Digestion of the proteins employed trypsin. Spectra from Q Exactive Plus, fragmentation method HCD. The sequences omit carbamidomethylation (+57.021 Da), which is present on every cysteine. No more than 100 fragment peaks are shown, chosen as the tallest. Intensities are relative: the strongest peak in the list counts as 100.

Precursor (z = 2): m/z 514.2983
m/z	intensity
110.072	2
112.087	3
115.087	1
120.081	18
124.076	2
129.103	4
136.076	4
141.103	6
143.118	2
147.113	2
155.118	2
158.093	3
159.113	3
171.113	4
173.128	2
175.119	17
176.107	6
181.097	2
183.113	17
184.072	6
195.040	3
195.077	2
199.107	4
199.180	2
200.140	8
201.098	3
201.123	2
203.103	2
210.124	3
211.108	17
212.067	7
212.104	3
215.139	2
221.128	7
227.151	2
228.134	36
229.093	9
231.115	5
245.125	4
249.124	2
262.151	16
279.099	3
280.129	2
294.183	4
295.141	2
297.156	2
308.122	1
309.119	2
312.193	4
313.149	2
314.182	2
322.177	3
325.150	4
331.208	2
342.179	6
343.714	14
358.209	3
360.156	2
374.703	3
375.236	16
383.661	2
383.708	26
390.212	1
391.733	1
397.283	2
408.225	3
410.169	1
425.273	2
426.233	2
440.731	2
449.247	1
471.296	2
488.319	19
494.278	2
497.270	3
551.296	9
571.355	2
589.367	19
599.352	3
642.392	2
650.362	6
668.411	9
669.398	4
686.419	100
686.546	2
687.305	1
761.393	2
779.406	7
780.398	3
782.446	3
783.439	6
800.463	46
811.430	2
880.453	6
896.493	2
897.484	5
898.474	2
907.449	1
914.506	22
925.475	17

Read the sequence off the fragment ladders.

The precursor sits at m/z 514.2983 with charge 2+, so the neutral mass is 1026.582 Da.

With water plus a proton (19.018) as the starting point, the y ladder from the C-terminus reads:
y1 175.119: +156.101 = R
y2 262.151: +87.032 = S
y3 375.236: +113.085 = L/I
y4 488.319: +113.083 = L/I
y5 589.367: +101.048 = T
y6 686.419: +97.052 = P
y7 800.463: +114.044 = N
y8 914.506: +114.043 = N
Going from the last y ion to the whole peptide (MH+): 113.08 = L/I

The b series goes from the N-terminus, and its starting value is a proton (1.007):
b2 228.134: +227.127 = tentatively A + R, or L/I + N, or Q + V, order unknown
b3 342.179: +114.045 = N

Matched to INNPTLLSR, 1026.582 Da calc. Caveat: nothing in these steps tells L from I.

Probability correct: 99%
Fragment ions: y1 175.12; y2 262.15; y3 375.24; y4 488.32; y5 589.37; y6 686.42; y6++ 343.71; y7 800.46; y8 914.51; b2 228.13; b3 342.18; y1-NH3 158.09; y2-NH3 245.13; y3-NH3 358.21; y4-NH3 471.30; y5-H2O 571.36; y6-H2O 668.41; y6-NH3 669.40; y7-H2O 782.45; y7-NH3 783.44; y7-H2O++ 391.73; y8-H2O 896.49; y8-NH3 897.48; y8-NH3++ 449.25; b2-H2O 210.12; b2-NH3 211.11; b3-NH3 325.15; a2 200.14; a3 314.18; internal PT-CO 171.11; internal LS-CO 173.13; internal PT-H2O 181.10; internal LS-H2O 183.11; internal PT 199.11; internal NN-CO 201.10; internal LS 201.12; internal NP 212.10; internal TL 215.14; internal NN 229.09; internal PTL-H2O 294.18; internal NPT-H2O 295.14; internal PTL 312.19; internal NPT 313.15; internal PTLL 425.27; internal NPTL 426.23; imm(R-NH3) 112.09